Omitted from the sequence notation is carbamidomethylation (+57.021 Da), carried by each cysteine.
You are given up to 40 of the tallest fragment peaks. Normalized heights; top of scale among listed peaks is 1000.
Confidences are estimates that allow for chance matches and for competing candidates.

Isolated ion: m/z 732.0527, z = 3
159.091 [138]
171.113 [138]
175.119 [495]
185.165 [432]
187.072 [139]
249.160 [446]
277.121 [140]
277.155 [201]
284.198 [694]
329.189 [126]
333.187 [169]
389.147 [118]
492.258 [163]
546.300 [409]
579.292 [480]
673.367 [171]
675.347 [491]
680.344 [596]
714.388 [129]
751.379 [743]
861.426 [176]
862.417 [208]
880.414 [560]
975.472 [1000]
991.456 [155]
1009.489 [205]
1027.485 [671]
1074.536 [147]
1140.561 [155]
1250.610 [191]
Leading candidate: GLILTEQGELLFEATSSMVR, 0.99
Elemental formula: C96H160N24O32S; Monoisotopic mass: 2193.1351 Da; Matched intensity: 58%; Cleavages seen: 10 of 19; Organism: Paracoccus denitrificans; Neutral mass: 2193.136 Da
Assigned peaks: 175.119 (y_1); 492.258 (y_4); 579.292 (y_5); 680.344 (y_6); 751.379 (y_7); 880.414 (y_8); 1027.485 (y_9); 1140.561 (y_10); 675.347 (y_18+++); 171.113 (b_2); 284.198 (b_3); 862.417 (y_8-H2O); 1009.489 (y_9-H2O); 187.072 (internal-GE)
Likely also present: YLENFLNNLVNWENVASR (3+), giving 277.155 (b_2); 333.187 (y_3); 546.300 (y_5); 861.426 (y_7); 1074.536 (y_9)

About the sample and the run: The analysed material came from Paracoccus denitrificans PD1222. Sample details: strain: PD1222; material: cells; time: mid-exponential phase; extract: SDS lysate, tryptic peptides (SP3). Digestion protease: trypsin. Recorded on Q Exactive.